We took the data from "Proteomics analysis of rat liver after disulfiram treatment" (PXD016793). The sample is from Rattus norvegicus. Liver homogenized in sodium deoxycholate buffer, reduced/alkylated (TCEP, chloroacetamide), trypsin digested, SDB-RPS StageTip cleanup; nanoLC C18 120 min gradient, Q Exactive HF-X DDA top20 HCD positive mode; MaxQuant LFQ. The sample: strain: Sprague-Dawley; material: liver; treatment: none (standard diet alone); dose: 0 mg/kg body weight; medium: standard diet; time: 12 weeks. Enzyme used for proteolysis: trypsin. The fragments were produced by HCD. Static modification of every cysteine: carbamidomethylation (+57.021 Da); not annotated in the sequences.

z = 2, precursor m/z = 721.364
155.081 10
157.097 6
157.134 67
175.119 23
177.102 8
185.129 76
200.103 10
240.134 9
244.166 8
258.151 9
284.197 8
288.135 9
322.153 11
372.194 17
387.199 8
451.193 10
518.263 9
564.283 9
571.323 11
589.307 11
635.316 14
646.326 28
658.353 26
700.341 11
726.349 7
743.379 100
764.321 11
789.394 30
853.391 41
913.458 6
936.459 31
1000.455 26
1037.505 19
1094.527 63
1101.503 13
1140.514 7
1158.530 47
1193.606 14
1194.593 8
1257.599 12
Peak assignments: 175.119 [y1 +R]; 322.153 [y2 +M[Oxidation]]; 451.193 [y3 +E]; 564.283 [y4 +L]; 635.316 [y5 +A]; 853.391 [y7 +MS]; 1000.455 [y8 +F]; 1101.503 [y9 +T]; 1158.530 [y10 +G]; 1257.599 [y11 +V]; 185.129 [b2 +AL]; 284.197 [b3 +V]; 387.199 [y3-CH4SO]; 658.353 [y6-CH4SO]; 936.459 [y8-CH4SO]; 1037.505 [y9-CH4SO]; 1094.527 [y10-CH4SO]; 1140.514 [y10-H2O]; 1193.606 [y11-CH4SO]; 571.323 [b6-H2O]; 789.394 [b8-H2O]; 157.134 [a2]; 157.097 [int VG]
Possible peptides:
1. ALVGTFMSALEM[Oxidation]R: almost certain
Modified residues: oxidation on M12
Molecular formula: C62H104N16O19S2
Monoisotopic mass: 1440.7105 Da
Share of listed intensity explained: 68%
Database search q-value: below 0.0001
From protein: Triokinase/FMN cyclase (Tkfc, Q4KLZ6)
Location: 298-310
Protein's organism: Rattus norvegicus